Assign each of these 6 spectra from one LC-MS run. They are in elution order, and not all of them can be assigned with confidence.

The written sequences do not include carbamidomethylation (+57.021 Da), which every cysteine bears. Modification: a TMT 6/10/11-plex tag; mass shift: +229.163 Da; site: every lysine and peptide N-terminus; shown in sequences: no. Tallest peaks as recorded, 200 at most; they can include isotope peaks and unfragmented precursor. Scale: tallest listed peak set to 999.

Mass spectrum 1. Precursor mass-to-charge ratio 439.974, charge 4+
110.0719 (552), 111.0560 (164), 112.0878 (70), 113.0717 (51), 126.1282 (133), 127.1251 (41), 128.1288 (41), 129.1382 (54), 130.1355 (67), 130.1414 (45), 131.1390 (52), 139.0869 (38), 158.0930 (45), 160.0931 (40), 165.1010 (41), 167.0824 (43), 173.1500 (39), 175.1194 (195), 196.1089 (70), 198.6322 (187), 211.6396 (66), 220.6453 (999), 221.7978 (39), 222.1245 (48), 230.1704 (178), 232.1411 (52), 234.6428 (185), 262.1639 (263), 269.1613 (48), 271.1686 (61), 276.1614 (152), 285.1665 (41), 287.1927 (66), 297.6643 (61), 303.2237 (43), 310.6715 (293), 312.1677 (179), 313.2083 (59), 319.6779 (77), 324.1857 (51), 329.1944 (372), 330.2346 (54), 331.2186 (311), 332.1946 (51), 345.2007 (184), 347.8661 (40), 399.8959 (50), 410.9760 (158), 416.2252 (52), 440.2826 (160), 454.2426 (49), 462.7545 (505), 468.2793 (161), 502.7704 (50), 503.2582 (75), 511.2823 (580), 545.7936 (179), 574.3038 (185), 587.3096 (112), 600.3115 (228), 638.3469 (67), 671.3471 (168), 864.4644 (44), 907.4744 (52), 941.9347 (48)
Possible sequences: {"THTS[Phospho]PPRAPSSPGR": "95%"}
Modifications: phosphorylation on S4
Source protein: Hepatic and glial cell adhesion molecule (Hepacam, Q640R3)
Protein positions: 376-389
Measured neutral mass: 1755.867 Da
Peak annotations: imm H 110.0719 | imm R-NH3 112.0878 | reporter 126.1282 | reporter 127.1251 | reporter 128.1288 | reporter 129.1382 | reporter 130.1355 | reporter 130.1414 | reporter 131.1390 | y(1)-NH3 158.0930 | y(3) 2+ 165.1010 | y(1) 175.1194 | intact tag 230.1704 | y(2) 232.1411 | b(2) 2+ 234.6428 | b(3)-H2O 2+ 276.1614 | b(3) 2+ 285.1665 | a(1) 303.2237 | y(3)-NH3 312.1677 | b(4)-H3PO4 2+ 319.6779 | y(3) 329.1944 | b(1) 331.2186 | y(4) 416.2252 | y(9)-NH3 2+ 454.2426 | y(9) 2+ 462.7545 | b(2) 468.2793 | y(10)-NH3 2+ 502.7704 | y(5) 503.2582 | y(10) 2+ 511.2823 | y(11)-H3PO4 2+ 545.7936 | y(6) 600.3115 | b(4)-H3PO4 638.3469 | y(7) 671.3471 | y(9)-NH3 907.4744

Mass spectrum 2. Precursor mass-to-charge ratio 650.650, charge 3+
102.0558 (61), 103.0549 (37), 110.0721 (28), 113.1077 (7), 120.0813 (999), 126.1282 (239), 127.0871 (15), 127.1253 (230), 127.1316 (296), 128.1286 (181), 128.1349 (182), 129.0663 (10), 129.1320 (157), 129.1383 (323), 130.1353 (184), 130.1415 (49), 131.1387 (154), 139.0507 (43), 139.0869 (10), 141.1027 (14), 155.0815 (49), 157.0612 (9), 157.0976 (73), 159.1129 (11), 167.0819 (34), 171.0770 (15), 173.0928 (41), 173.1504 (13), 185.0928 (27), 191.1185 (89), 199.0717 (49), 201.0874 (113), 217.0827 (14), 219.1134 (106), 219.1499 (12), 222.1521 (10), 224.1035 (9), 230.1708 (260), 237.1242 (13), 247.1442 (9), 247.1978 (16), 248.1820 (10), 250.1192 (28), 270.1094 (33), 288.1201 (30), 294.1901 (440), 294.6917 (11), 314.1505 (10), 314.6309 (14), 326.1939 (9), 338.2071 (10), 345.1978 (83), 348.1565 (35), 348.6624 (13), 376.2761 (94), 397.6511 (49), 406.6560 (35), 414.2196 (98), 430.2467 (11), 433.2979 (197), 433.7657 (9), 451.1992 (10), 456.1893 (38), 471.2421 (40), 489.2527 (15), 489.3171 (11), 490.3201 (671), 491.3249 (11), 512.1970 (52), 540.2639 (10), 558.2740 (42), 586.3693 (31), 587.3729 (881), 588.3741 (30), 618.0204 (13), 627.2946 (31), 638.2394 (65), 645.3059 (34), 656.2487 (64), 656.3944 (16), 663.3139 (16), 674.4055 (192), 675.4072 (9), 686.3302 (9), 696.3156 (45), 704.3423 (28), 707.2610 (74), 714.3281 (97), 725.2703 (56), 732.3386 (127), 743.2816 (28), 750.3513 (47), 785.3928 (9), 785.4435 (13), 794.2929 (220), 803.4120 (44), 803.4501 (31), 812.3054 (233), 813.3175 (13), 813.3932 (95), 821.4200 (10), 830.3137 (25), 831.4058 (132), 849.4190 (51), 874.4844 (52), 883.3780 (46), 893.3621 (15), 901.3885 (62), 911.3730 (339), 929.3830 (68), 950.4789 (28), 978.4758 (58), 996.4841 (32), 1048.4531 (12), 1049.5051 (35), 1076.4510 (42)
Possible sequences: {"DS[Phospho]GSSSVFAESPGGK": "98%"}
Modifications: phosphorylation on S2
Source protein: SRC kinase signaling inhibitor 1 (Srcin1, Q9QWI6)
Protein positions: 578-592
Measured neutral mass: 1948.928 Da
Peak annotations: imm E 102.0558 | imm F 120.0813 | reporter 126.1282 | int PG-CO 127.0871 | reporter 127.1253 | reporter 127.1316 | reporter 128.1286 | reporter 128.1349 | reporter 129.1320 | reporter 129.1383 | reporter 130.1353 | reporter 130.1415 | reporter 131.1387 | int PG 155.0815 | int SP-CO 157.0976 | int SP-H2O 167.0819 | int AE-CO 173.0928 | int SP 185.0928 | int FA-CO 191.1185 | int ES-H2O 199.0717 | int AE 201.0874 | int ES 217.0827 | int FA 219.1134 | int VF-CO 219.1499 | intact tag 230.1708 | int VF 247.1442 | int AES-H2O 270.1094 | int AES 288.1201 | y(4) 2+ 294.1901 | y(4) 2+ isotope 294.6917 | b(1) 345.1978 | int FAE 348.1565 | y(1) 376.2761 | b(2)-H3PO4 414.2196 | y(2) 433.2979 | b(3)-H3PO4 471.2421 | y(3) 490.3201 | y(3) isotope 491.3249 | b(2) 512.1970 | b(4)-H3PO4 558.2740 | y(4) 587.3729 | y(4) isotope 588.3741 | b(4)-H2O 638.2394 | b(5)-H3PO4 645.3059 | b(4) 656.2487 | y(5)-H2O 656.3944 | y(5) 674.4055 | y(5) isotope 675.4072 | b(5)-H2O 725.2703 | b(6)-H3PO4 732.3386 | b(5) 743.2816 | y(6)-H2O 785.4435 | y(6) 803.4501 | b(6)-H2O 812.3054 | b(6) 830.3137 | b(7)-H3PO4 831.4058 | y(7) 874.4844 | a(7) 901.3885 | b(7)-H2O 911.3730 | b(7) 929.3830 | b(8)-H3PO4 978.4758 | a(8) 1048.4531 | b(9)-H3PO4 1049.5051 | b(8) 1076.4510

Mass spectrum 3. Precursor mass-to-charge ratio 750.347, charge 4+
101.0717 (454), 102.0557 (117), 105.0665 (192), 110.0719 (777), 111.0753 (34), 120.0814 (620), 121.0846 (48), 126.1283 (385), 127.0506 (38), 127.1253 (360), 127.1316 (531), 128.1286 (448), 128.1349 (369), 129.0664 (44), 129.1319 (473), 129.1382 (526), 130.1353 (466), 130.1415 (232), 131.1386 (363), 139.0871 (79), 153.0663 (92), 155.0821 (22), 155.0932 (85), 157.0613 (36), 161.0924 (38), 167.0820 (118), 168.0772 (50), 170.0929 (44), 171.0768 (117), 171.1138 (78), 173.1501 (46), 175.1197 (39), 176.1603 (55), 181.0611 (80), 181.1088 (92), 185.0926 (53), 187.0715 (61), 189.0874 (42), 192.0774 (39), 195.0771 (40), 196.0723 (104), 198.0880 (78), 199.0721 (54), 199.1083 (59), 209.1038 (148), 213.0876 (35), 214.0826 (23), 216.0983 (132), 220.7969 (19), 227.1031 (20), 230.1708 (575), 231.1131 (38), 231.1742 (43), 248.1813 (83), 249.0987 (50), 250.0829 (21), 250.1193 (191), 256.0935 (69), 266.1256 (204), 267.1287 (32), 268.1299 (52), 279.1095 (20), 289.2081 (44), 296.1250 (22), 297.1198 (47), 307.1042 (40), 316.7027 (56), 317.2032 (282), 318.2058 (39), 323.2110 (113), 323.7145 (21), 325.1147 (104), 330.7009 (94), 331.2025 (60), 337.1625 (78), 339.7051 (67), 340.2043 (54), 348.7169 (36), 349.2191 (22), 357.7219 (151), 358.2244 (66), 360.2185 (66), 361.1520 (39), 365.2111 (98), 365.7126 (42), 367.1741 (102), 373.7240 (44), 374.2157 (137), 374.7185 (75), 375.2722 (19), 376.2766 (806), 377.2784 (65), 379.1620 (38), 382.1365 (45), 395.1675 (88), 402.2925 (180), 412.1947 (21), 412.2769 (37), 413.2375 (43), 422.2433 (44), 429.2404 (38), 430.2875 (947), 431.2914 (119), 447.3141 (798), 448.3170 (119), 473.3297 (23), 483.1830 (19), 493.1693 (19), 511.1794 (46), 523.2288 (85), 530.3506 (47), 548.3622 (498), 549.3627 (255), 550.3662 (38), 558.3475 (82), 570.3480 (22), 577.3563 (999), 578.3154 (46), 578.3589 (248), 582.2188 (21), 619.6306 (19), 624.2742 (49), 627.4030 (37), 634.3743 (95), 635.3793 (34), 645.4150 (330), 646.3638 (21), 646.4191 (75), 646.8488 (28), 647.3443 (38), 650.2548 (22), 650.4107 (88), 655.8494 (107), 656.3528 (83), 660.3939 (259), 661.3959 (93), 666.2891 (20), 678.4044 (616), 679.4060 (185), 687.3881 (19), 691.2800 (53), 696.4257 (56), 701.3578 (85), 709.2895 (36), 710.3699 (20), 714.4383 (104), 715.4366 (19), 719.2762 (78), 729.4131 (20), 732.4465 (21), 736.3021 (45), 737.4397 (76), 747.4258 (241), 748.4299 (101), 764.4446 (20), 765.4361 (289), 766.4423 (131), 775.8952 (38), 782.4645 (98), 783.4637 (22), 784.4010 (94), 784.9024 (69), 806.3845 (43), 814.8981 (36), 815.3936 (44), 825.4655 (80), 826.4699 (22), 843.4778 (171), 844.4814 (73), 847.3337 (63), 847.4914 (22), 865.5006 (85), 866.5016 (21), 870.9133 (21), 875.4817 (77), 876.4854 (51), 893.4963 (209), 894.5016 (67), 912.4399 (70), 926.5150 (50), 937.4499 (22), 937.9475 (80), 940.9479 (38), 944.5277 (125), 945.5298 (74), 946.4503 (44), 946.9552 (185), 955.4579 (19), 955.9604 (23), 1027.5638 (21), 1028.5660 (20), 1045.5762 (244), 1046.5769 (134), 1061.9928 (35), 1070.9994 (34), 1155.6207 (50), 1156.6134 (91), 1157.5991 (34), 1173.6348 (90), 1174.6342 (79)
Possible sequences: {"SLFTSQSS[Phospho]GEGEAHQTTES[Phospho]PTAK": "55%", "SLFTSQS[Phospho]SGEGEAHQTTES[Phospho]PTAK": "40%"}
Source protein: Inactive tyrosine-protein kinase PEAK1 (Peak1, Q69Z38)
Protein positions: 818-840
Measured neutral mass: 2997.359 Da
Peak annotations for the first candidate: imm Q 101.0717 | imm E 102.0557 | imm H 110.0719 | imm H isotope 111.0753 | imm F 120.0814 | imm F isotope 121.0846 | reporter 126.1283 | reporter 127.1253 | reporter 127.1316 | reporter 128.1286 | reporter 128.1349 | reporter 129.1319 | reporter 129.1382 | reporter 130.1353 | reporter 130.1415 | reporter 131.1386 | int TS-CO 161.0924 | int TS-H2O 171.0768 | int PT-CO 171.1138 | int AH-CO 181.1088 | int GE 187.0715 | int TS 189.0874 | int SQ-H2O 198.0880 | int PT 199.1083 | int AH 209.1038 | int SQ 216.0983 | intact tag 230.1708 | intact tag isotope 231.1742 | int HQ 266.1256 | int HQ isotope 267.1287 | a(1) 289.2081 | b(1) 317.2032 | b(1) isotope 318.2058 | y(4) 2+ 323.2110 | y(4) 2+ isotope 323.7145 | int AHQ 337.1625 | y(5)-H3PO4 2+ 357.7219 | y(5)-H3PO4 2+ isotope 358.2244 | int HQT 367.1741 | y(1) 376.2766 | y(1) isotope 377.2784 | int GEAH 395.1675 | a(2) 402.2925 | b(2)-H2O 412.2769 | y(6)-H3PO4 2+ 422.2433 | b(2) 430.2875 | b(2) isotope 431.2914 | y(2) 447.3141 | y(2) isotope 448.3170 | y(3)-H2O 530.3506 | y(3) 548.3622 | y(3) isotope 549.3627 | y(3) 2nd isotope 550.3662 | b(3) 577.3563 | b(3) isotope 578.3589 | y(4)-H2O 627.4030 | y(4) 645.4150 | y(4) isotope 646.4191 | a(4) 650.4107 | y(10)-H3PO4 2+ 655.8494 | y(10)-H3PO4 2+ isotope 656.3528 | b(4)-H2O 660.3939 | b(4)-H2O isotope 661.3959 | b(4) 678.4044 | b(4) isotope 679.4060 | y(5)-H3PO4 714.4383 | y(5)-H3PO4 isotope 715.4366 | a(5) 737.4397 | b(5)-H2O 747.4258 | b(5)-H2O isotope 748.4299 | b(5) 765.4361 | b(5) isotope 766.4423 | y(13)-H3PO4 2+ 784.4010 | y(13)-H3PO4 2+ isotope 784.9024 | b(14)-H3PO4 2+ 815.3936 | y(6)-H3PO4 843.4778 | y(6)-H3PO4 isotope 844.4814 | a(6) 865.5006 | a(6) isotope 866.5016 | b(6)-H2O 875.4817 | b(6)-H2O isotope 876.4854 | b(6) 893.4963 | b(6) isotope 894.5016 | y(7)-H3PO4 944.5277 | y(7)-H3PO4 isotope 945.5298 | y(8)-H3PO4 1045.5762 | y(8)-H3PO4 isotope 1046.5769 | y(9)-H3PO4 1173.6348 | y(9)-H3PO4 isotope 1174.6342

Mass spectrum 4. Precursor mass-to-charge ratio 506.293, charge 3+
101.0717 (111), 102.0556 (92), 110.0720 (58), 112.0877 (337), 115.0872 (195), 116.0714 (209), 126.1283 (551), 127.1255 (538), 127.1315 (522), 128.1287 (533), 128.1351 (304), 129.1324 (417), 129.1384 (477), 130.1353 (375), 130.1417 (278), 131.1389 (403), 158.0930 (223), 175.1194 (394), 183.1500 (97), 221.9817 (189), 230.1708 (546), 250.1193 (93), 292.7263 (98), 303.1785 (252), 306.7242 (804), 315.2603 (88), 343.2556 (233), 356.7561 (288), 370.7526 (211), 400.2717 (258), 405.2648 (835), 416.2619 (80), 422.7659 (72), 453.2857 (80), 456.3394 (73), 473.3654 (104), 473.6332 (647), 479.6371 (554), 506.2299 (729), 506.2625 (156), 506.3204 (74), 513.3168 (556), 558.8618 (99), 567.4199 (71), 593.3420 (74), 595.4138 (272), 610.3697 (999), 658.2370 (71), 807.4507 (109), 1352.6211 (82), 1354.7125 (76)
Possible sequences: {"LLRQS[Phospho]PPLAGR": "99%"}
Modifications: phosphorylation on S5
Source protein: Palmitoyltransferase ZDHHC5 (Zdhhc5, Q8VDZ4)
Protein positions: 550-560
Measured neutral mass: 1515.857 Da
Peak annotations: imm Q 101.0717 | imm R-NH3 112.0877 | reporter 126.1283 | reporter 127.1255 | reporter 127.1315 | reporter 128.1287 | reporter 128.1351 | reporter 129.1324 | reporter 129.1384 | reporter 130.1353 | reporter 130.1417 | reporter 131.1389 | y(1)-NH3 158.0930 | y(1) 175.1194 | intact tag 230.1708 | y(3) 303.1785 | b(3) 2+ 306.7242 | a(1) 315.2603 | b(1) 343.2556 | b(4) 2+ 370.7526 | b(5)-H3PO4 2+ 405.2648 | y(4) 416.2619 | b(2) 456.3394 | parent-H3PO4 3+ 473.6332 | y(5) 513.3168 | b(8)-H3PO4 2+ 558.8618 | y(6)-NH3 593.3420 | b(3)-NH3 595.4138 | y(6) 610.3697 | y(8)-H3PO4 807.4507

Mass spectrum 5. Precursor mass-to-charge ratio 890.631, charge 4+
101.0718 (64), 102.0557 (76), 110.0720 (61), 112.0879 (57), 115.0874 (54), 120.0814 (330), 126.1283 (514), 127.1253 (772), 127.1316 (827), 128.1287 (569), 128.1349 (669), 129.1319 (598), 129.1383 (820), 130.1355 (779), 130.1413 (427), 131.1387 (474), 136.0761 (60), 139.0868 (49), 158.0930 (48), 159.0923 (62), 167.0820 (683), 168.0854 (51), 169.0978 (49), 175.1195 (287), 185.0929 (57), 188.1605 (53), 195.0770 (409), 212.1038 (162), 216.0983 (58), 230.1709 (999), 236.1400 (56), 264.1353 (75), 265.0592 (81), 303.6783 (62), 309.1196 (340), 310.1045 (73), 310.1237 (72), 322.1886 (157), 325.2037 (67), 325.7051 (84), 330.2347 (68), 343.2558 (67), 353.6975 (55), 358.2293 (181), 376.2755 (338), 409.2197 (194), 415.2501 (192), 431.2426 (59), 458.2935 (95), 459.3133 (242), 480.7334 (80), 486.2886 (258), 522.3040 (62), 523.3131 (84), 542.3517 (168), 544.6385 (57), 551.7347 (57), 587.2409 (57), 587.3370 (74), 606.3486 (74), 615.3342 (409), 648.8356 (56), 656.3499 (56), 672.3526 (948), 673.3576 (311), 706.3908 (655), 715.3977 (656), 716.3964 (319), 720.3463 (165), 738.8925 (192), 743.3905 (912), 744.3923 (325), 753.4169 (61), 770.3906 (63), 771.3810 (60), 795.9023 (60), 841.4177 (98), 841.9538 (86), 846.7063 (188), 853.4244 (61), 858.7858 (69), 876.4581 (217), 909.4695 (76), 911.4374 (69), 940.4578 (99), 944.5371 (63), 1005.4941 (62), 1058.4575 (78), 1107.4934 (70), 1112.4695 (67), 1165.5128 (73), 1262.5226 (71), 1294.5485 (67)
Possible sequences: {"QGAEGAPS[Phospho]PNYDDDDDERADDSLFM[Oxidation]M[Oxidation]K": "80%", "QGAEGAPSPNY[Phospho]DDDDDERADDSLFM[Oxidation]M[Oxidation]K": "5%"}
Source protein: E3 ubiquitin-protein ligase CBL (Cbl, P22682)
Protein positions: 443-469
Measured neutral mass: 3558.495 Da
Peak annotations for the first candidate: imm Q 101.0718 | imm E 102.0557 | imm R-NH3 112.0879 | imm F 120.0814 | reporter 126.1283 | reporter 127.1253 | reporter 127.1316 | reporter 128.1287 | reporter 128.1349 | reporter 129.1319 | reporter 129.1383 | reporter 130.1355 | reporter 130.1413 | reporter 131.1387 | imm Y 136.0761 | intact tag 230.1709 | a(1) 330.2347 | b(1) 358.2293 | y(1) 376.2755 | b(2) 415.2501 | a(3) 458.2935 | y(2)-CH4SO 459.3133 | b(3) 486.2886 | y(2) 523.3131 | a(4) 587.3370 | y(3)-CH4SO 606.3486 | b(4) 615.3342 | b(5) 672.3526 | b(5) isotope 673.3576 | a(6) 715.3977 | a(6) isotope 716.3964 | b(6) 743.3905 | b(6) isotope 744.3923 | y(4)-CH4SO 753.4169 | b(8)-H3PO4 909.4695

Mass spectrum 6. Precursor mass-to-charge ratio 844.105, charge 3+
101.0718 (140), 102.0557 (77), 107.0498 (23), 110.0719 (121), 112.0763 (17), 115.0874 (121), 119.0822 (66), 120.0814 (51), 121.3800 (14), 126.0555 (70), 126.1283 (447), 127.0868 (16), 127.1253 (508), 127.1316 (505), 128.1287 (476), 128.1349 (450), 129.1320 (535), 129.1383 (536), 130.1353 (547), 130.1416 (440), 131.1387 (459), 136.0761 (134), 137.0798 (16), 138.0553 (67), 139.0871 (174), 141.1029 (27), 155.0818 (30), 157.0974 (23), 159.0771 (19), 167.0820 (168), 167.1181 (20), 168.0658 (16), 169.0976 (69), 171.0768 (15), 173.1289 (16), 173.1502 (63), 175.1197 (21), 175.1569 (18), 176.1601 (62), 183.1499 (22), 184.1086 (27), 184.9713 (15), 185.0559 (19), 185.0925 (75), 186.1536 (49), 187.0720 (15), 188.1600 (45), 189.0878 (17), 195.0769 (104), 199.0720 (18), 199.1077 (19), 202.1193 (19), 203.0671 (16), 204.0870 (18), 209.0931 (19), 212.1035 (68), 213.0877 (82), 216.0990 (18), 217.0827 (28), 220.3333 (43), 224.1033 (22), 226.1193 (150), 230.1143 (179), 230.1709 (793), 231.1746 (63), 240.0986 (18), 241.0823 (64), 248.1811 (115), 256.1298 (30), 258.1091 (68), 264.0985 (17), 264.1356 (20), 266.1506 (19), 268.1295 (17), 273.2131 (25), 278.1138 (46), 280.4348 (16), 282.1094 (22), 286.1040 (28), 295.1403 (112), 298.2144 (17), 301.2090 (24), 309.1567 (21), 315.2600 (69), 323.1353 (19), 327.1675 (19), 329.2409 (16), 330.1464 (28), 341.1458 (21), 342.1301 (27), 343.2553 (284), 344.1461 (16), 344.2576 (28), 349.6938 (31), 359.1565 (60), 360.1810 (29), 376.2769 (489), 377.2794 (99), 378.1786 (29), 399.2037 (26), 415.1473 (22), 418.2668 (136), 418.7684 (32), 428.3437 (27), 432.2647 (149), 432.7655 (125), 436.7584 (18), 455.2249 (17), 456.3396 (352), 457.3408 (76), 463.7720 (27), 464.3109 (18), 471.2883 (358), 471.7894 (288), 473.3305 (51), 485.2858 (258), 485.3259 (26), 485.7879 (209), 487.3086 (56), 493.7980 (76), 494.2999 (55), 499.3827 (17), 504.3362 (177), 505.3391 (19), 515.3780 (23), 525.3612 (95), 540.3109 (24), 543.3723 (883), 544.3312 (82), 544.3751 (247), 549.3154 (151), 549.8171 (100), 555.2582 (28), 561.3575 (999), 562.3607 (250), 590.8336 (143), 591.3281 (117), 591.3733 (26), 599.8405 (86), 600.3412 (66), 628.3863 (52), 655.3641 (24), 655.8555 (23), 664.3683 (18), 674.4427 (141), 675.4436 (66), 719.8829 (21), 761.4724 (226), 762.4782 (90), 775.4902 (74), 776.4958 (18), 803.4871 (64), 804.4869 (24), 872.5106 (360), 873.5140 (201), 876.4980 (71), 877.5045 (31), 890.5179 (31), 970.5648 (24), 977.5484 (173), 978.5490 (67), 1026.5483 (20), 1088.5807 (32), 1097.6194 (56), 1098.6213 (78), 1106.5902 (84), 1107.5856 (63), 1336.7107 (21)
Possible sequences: {"LLSPYS[Phospho]PQTQETDSIGQK": "99%"}
Modifications: phosphorylation on S6
Source protein: Disco-interacting protein 2 homolog B (Dip2b, Q3UH60)
Protein positions: 48-65
Measured neutral mass: 2529.293 Da
Peak annotations: imm Q 101.0718 | imm E 102.0557 | reporter 126.1283 | reporter 127.1253 | reporter 127.1316 | reporter 128.1287 | reporter 128.1349 | reporter 129.1320 | reporter 129.1383 | reporter 130.1353 | reporter 130.1416 | reporter 131.1387 | imm Y 136.0761 | imm Y isotope 137.0798 | int SP-CO 157.0974 | int SP-H2O 167.0820 | int DS-H2O 185.0559 | int SP 185.0925 | int TD-CO 189.0878 | int TD-H2O 199.0720 | int QT-CO 202.1193 | int DS 203.0671 | int QT-H2O 212.1035 | int TD 217.0827 | int PQ 226.1193 | int QT 230.1143 | intact tag 230.1709 | intact tag isotope 231.1746 | int QE-H2O 240.0986 | int QE 258.1091 | int PQT-H2O 309.1567 | a(1) 315.2600 | int PQT 327.1675 | int TQE-H2O 341.1458 | b(1) 343.2553 | b(1) isotope 344.2576 | int TQE 359.1565 | y(1) 376.2769 | y(1) isotope 377.2794 | a(2) 428.3437 | int PQTQ 455.2249 | b(2) 456.3396 | b(2) isotope 457.3408 | y(2)-NH3 487.3086 | y(2) 504.3362 | y(2) isotope 505.3391 | a(3) 515.3780 | b(3)-H2O 525.3612 | b(3) 543.3723 | y(3)-NH3 544.3312 | b(3) isotope 544.3751 | y(3) 561.3575 | y(3) isotope 562.3607 | y(4) 674.4427 | y(4) isotope 675.4436 | y(5) 761.4724 | y(5) isotope 762.4782 | a(5) 775.4902 | a(5) isotope 776.4958 | b(5) 803.4871 | b(5) isotope 804.4869 | b(6)-H3PO4 872.5106 | b(6)-H3PO4 isotope 873.5140 | y(6) 876.4980 | y(6) isotope 877.5045 | y(7) 977.5484 | y(7) isotope 978.5490 | y(8)-H2O 1088.5807 | b(8)-H3PO4 1097.6194 | y(8) 1106.5902 | y(8) isotope 1107.5856

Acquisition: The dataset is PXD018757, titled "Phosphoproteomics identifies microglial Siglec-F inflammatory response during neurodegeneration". Species sampled: Mus musculus. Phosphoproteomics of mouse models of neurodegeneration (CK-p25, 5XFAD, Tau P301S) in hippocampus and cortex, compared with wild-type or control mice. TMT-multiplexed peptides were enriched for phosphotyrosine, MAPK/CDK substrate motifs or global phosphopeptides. Sample conditions: method: TMT labelled, phosphopeptide enrichment, LC-MS/MS. Digestion was done with trypsin. Fragmentation was carried out by HCD.